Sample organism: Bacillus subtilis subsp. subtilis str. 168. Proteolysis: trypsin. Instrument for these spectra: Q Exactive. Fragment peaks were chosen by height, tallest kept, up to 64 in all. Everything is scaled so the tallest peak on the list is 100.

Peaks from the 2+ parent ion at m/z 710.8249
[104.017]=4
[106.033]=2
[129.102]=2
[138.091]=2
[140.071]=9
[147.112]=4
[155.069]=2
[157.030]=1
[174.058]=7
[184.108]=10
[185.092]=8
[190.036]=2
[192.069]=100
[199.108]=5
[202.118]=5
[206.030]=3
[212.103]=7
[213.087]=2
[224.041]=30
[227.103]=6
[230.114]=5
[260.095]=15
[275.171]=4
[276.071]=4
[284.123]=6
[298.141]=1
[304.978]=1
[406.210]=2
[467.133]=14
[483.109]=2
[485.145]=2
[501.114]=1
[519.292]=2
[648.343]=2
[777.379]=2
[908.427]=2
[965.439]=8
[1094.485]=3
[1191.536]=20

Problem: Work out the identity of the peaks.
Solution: y_1 (147.112), y_3 (275.171), y_4 (406.210), y_5 (519.292), y_6 (648.343), y_7 (777.379), y_8 (908.427), y_9 (965.439), y_10 (1094.485), y_11 (1191.536), b_2 (230.114), y_1-18 (129.102), b_2-18 (212.103), b_2-17 (213.087), a_2 (202.118), int. PEG (284.123)

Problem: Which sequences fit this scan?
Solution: QTPEGMEELMGAK
Est. probability: 99%
Other contenders: nothing close

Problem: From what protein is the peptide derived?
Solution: Uncharacterized protein YrhF (yrhF, O05398), residues 76 to 88.